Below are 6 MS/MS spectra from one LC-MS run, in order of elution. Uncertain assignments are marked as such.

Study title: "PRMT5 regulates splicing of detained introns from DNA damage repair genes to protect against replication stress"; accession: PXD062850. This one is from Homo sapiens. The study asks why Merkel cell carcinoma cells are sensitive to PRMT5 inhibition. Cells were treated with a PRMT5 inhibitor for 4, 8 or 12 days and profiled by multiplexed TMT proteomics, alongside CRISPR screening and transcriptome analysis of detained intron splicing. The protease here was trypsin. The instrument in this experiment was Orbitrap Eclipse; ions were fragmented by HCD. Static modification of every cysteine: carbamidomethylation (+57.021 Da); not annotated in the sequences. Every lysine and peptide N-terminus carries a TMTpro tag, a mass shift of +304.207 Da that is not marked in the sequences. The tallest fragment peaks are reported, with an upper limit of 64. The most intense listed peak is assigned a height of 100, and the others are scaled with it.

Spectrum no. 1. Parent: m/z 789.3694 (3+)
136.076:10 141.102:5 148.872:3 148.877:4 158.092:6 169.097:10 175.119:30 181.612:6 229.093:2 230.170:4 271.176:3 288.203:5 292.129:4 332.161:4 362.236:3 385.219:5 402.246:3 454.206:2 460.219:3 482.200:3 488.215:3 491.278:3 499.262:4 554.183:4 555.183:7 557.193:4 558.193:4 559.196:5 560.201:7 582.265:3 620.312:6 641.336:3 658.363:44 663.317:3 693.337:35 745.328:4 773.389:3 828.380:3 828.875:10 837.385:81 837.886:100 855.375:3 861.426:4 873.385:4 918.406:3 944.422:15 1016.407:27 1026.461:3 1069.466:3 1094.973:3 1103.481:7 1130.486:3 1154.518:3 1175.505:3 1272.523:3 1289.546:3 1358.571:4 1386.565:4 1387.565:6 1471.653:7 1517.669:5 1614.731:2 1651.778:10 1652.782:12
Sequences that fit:
  GESDPAYQQYQDAANNLR with a sodium ion in place of a proton (+21.982 Da); the site is not settled, 40%
Fragment annotation:
Imm-Y 136.076
int PA-CO 141.102
y1-NH3 158.092
int PA 169.097
y1 175.119
int NN 229.093
y2-NH3 271.176
y2 288.203
int YQ 292.129
int PAY 332.161
b1 362.236
y3-NH3 385.219
y3 402.246
int PAYQ 460.219
b2 491.278
y4-NH3 499.262
int QYQD[+21.9819] 557.193
y6-NH3 641.336
y6 658.363
b4 693.337
y14-H2O^2 828.380
y14-NH3^2 828.875
y14^2 837.385
y14^2+i 837.886
b6 861.426
y9-NH3 1069.466

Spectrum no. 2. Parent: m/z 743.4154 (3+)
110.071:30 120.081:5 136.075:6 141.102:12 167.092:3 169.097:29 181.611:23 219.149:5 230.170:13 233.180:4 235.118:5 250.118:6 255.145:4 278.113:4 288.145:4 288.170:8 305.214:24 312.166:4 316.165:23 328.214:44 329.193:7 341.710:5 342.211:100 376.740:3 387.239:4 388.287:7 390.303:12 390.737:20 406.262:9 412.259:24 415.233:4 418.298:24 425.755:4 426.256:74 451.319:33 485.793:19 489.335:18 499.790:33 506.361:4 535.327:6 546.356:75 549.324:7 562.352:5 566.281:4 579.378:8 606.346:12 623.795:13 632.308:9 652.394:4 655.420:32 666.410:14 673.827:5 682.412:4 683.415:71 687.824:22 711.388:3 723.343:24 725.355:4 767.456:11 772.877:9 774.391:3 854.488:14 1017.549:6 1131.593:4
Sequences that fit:
  IAGHPAFVNYSTSQK, 99%
Fragment annotation:
Imm-H 110.071
Imm-F 120.081
Imm-Y 136.075
int PA-CO 141.102
int PA 169.097
int HP 235.118
int NY-CO 250.118
int NY 278.113
intact tag 305.214
int PAF 316.165
b4^2 342.211
a1 390.303
b5^2 390.737
int PAFV 415.233
b1 418.298
b6^2 426.256
y1 451.319
b2 489.335
b7^2 499.790
b3 546.356
b8^2 549.324
y2-NH3 562.352
y2 579.378
b9^2 606.346
a4 655.420
y3 666.410
b4 683.415
y4 767.456
y5 854.488
y6 1017.549
y7 1131.593

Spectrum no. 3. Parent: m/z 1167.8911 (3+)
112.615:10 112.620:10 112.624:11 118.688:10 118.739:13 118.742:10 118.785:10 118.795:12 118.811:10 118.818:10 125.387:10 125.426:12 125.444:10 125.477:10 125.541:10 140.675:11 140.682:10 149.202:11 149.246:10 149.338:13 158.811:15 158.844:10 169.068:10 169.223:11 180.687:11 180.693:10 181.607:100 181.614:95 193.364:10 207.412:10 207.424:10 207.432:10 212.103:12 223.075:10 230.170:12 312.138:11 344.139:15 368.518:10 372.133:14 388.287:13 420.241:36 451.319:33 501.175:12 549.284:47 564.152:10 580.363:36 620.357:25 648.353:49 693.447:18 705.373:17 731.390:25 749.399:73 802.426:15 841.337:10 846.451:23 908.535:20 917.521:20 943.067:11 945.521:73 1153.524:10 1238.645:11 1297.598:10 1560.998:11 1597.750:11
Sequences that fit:
  DEVTPVPGGCEGPMTSAASDQSDSQLEK picked at isotope +1, 85%
Fragment annotation:
int PGG 212.103
int PGGC 372.133
b1 420.241
y1 451.319
int PGGCE 501.175
b2 549.284
y2 580.363
a3 620.357
b3 648.353
y3 693.447
b4-H2O 731.390
b4 749.399
b5 846.451
y5 908.535
a6 917.521
b6 945.521
y8 1238.645

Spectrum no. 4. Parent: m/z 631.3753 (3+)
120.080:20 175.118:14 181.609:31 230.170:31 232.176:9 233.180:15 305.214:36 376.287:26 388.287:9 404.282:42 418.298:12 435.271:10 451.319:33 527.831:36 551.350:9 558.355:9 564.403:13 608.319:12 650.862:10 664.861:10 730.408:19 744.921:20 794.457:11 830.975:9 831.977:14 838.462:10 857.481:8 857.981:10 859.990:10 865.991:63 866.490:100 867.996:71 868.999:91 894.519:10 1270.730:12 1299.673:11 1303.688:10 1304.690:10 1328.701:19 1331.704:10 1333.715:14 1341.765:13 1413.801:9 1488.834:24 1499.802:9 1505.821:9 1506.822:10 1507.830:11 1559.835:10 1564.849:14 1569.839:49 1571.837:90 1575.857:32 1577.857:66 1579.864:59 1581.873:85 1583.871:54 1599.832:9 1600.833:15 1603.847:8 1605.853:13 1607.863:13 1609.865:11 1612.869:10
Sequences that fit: unassigned

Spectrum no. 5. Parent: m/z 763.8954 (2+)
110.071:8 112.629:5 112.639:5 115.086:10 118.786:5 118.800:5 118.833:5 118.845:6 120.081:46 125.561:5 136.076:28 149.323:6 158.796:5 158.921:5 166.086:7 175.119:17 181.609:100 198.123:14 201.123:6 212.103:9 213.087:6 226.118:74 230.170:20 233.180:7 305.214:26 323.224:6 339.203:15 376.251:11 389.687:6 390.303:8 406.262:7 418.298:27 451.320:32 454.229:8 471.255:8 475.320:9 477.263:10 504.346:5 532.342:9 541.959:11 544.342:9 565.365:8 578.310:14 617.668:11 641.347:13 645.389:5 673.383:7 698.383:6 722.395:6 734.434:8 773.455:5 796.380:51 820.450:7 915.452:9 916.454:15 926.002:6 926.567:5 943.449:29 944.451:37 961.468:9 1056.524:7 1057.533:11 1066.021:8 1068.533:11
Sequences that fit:
  GDGFDFLPQLN, 45%
Fragment annotation:
Imm-F 120.081
intact tag 305.214
y4-NH3 454.229
y4 471.255
b2 477.263
b5 796.380
a6 915.452
b6 943.449
b7 1056.524

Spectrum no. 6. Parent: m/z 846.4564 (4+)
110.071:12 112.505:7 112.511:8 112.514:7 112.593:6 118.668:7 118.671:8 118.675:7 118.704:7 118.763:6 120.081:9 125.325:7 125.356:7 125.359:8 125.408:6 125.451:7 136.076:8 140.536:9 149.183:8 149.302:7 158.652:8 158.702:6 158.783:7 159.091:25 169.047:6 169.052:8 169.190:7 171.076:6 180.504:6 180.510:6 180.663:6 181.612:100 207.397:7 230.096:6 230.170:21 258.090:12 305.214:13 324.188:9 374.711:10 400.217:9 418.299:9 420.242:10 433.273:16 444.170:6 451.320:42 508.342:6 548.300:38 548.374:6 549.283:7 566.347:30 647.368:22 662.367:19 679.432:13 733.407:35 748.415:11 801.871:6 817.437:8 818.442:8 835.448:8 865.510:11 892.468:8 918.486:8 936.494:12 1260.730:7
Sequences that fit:
  QDVTSTPCWIEIHLHGPLQWLDK picked at isotope +1, 99%
Fragment annotation:
Imm-H 110.071
Imm-W 159.091
intact tag 305.214
b1 433.273
int PCW 444.170
y1 451.320
b2 548.300
y2 566.347
b3 647.368
y3 679.432
b4 748.415
b5-H2O 817.437
b5-H2O+i 818.442
b5 835.448
y4 865.510
b6-H2O 918.486
b6 936.494
y8 1260.730